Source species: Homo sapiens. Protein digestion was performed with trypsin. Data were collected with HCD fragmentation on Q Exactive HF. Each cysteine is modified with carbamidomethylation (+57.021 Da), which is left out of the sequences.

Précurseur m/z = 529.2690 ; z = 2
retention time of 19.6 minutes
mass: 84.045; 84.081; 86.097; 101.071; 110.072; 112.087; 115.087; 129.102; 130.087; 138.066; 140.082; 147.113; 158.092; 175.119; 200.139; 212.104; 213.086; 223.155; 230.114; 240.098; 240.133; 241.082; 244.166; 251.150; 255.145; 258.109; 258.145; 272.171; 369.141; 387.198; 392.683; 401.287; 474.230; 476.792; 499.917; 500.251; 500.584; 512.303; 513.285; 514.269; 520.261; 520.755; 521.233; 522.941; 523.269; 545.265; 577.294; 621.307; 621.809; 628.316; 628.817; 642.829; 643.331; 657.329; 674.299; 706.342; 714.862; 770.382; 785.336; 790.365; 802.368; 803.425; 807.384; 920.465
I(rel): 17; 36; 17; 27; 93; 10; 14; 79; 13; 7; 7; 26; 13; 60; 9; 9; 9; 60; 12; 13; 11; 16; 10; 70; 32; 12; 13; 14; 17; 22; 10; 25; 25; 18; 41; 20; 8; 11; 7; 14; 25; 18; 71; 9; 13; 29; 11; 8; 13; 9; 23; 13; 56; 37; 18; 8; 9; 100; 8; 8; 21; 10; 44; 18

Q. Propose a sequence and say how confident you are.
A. HLTESTNQK
Assignment confidence: 99%
Runners-up: none

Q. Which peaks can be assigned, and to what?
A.
m/z 84.045: immonium E-H2O
m/z 84.081: immonium K-NH3
m/z 86.097: immonium L/I
m/z 101.071: immonium Q
m/z 110.072: immonium H
m/z 129.102: y1-H2O
m/z 130.087: y1-NH3
m/z 147.113: y1
m/z 223.155: a2
m/z 251.150: b2
m/z 258.145: y2-NH3
m/z 520.261: parent-H2O++
m/z 520.755: parent-NH3++
m/z 577.294: y5
m/z 706.342: y6
m/z 807.384: y7
m/z 920.465: y8

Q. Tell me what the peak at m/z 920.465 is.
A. The peak at m/z 920.465 comes from y8, that is, the last 8 residues (LTESTNQK), charge 1+.

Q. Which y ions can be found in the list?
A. y1, y5, y6, y7 and y8.

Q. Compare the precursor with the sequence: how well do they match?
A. Using the theoretical m/z of 529.2673, one obtains an error of +3.3 ppm.